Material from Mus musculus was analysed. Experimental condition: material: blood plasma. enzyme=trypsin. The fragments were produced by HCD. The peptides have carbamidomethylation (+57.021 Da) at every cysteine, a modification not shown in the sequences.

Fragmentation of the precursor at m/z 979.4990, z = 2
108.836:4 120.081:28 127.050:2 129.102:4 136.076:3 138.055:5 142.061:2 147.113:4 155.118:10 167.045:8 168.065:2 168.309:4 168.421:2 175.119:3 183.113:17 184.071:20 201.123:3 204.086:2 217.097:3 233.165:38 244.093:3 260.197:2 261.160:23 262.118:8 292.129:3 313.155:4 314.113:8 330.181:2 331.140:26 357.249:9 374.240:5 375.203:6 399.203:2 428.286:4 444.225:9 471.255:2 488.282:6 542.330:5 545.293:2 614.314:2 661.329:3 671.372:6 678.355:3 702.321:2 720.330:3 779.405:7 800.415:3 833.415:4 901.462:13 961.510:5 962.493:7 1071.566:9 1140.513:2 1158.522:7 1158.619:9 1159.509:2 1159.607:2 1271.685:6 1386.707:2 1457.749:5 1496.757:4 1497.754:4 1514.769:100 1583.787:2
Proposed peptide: IFNS[Dehydrated]GADLSGITEENAPLK
Certainty: 90%
Modified residues: dehydration on S4; Molecular formula: C86H136N22O30; Monoisotopic mass: 1956.9793 Da; Precursor mass error: +2.1 ppm; Share of listed intensity explained: 72%; Bond coverage: 15 of 18; Protein match: Alpha-1-antitrypsin 1-5 (Serpina1e, Q00898); Residues: 329-347; Order not fixed by the main ion series: I1-F2, L8-S9, G10-I11
Explained peaks: {"1514.769": "y15", "233.165": "a2", "120.081": "F immonium", "331.140": "int. FNS[Dehydrated]", "261.160": "b2", "184.071": "int. NS[Dehydrated]", "183.113": "int. LS-18", "901.462": "y8", "444.225": "b4", "357.249": "y3", "1071.566": "y10", "262.118": "int. FN", "1271.685": "y12", "375.203": "b3", "671.372": "y6", "542.330": "y5", "1457.749": "y14", "1497.754": "y15-17", "428.286": "y4", "129.102": "y1-18", "147.113": "y1", "1496.757": "y15-18", "800.415": "y7", "244.093": "int. EN", "201.123": "int. LS", "1386.707": "y13", "1583.787": "y16", "260.197": "y2", "127.050": "int. S[Dehydrated]G"}